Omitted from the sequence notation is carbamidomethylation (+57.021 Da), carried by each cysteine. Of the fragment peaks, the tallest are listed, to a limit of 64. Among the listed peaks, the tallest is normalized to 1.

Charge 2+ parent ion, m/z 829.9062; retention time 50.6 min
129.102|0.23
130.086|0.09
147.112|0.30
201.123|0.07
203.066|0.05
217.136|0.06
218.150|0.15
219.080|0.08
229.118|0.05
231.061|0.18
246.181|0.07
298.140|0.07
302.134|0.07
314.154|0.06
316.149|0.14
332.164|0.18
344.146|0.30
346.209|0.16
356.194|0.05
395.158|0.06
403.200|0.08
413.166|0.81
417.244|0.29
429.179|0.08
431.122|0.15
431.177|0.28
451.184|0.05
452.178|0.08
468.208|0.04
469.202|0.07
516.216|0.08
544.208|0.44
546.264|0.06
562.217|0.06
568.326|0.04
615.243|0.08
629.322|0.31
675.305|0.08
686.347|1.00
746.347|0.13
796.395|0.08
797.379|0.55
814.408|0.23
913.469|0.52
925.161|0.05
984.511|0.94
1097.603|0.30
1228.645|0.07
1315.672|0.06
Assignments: {"y1": 147.112, "y2": 218.150, "y3": 346.209, "y4": 417.244, "y6": 629.322, "y7": 686.347, "y8": 814.408, "y9": 913.469, "y10": 984.511, "y11": 1097.603, "y12": 1228.645, "y13": 1315.672, "b2": 231.061, "b3": 344.146, "b4": 431.177, "b5": 562.217, "b6": 675.305, "b7": 746.347, "y1-H2O": 129.102, "y1-NH3": 130.086, "y2-NH3": 201.123, "y8-NH3": 797.379, "b4-H2O": 413.166, "b5-H2O": 544.208, "a2": 203.066, "a3": 316.149, "internal SM": 219.080, "internal DL": 229.118, "internal LSM-H2O": 314.154, "internal LSM": 332.164, "internal AVQG": 356.194, "internal SMIA": 403.200}
Ranking:
* DDLSMIAVQGPN[Deamidated]AQAK (0.98)
PTMs: deamidation on N12; Molecular formula: C69H115N19O26S; Intensity explained: 87%; Cleavages seen: 13 of 15; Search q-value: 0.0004; Protein: Aminomethyltransferase (gcvT, Q8XD32); Protein positions: 140-155; Protein's organism: Escherichia coli; Order not fixed by the main ion series: P11-N12

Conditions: In terms of species, the sample is from Escherichia coli. Conditions of this sample: run type: fraction series; material: cells; pool: peptides of all growth temperatures (37°C and 42°C); extract: high pH reversed-phase peptide fraction. Peptides were generated by digestion with trypsin. Data acquired on Q Exactive.